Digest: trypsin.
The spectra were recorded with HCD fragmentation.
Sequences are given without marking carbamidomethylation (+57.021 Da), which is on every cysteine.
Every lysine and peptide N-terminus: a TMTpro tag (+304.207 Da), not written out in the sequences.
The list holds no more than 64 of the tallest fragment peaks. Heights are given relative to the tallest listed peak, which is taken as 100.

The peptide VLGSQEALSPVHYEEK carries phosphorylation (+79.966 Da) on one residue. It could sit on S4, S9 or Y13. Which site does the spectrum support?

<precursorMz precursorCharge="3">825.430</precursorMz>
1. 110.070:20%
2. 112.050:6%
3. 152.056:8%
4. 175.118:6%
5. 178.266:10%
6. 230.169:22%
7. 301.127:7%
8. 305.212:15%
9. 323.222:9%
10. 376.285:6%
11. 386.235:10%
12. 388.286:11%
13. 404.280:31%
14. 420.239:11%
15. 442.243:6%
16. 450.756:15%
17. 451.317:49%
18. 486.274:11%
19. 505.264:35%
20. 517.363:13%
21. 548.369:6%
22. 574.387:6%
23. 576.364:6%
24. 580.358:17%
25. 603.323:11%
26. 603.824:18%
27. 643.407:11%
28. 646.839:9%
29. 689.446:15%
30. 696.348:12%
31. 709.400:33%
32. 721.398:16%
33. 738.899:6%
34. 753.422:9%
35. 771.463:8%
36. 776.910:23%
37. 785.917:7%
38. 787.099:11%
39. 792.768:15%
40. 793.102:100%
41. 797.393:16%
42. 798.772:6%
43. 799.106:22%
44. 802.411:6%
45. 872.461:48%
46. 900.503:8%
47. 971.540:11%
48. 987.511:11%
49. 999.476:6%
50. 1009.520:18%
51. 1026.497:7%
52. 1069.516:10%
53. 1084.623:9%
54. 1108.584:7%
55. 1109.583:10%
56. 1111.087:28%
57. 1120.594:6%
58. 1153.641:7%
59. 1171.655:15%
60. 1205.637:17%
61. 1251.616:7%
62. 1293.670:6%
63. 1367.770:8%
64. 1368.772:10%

A fit to y8++ at 646.839, y10++ at 738.899 and b7+ at 1069.516 is obtained with S4 and not with S9. Ion evidence (y5++ at 505.264, y4+ at 872.461 and y5+ at 1009.520) fits S4, not Y13. The site of modification is S4; the peptide is VLGS[Phospho]QEALSPVHYEEK.

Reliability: 99%
Matched peaks: 451.317: y1+, 580.358: y2+, 709.400: y3+, 872.461: y4+, 1009.520: y5+, 505.264: y5++, 1108.584: y6+, 1205.637: y7+, 603.323: y7++, 646.839: y8++, 738.899: y10++, 404.280: b1+, 517.363: b2+, 574.387: b3+, 1069.516: b7+, 643.407: b4-H3PO4+, 771.463: b5-H3PO4+, 900.503: b6-H3PO4+, 971.540: b7-H3PO4+, 1084.623: b8-H3PO4+, 1171.655: b9-H3PO4+, 1251.616: b9-H2O+, 1367.770: b11-H3PO4+, 376.285: a1+, 792.768: p-H3PO4+++, 301.127: int(HY), 110.070: H immonium, 305.212: tag ion, 1368.772: b11-H3PO4+ M+1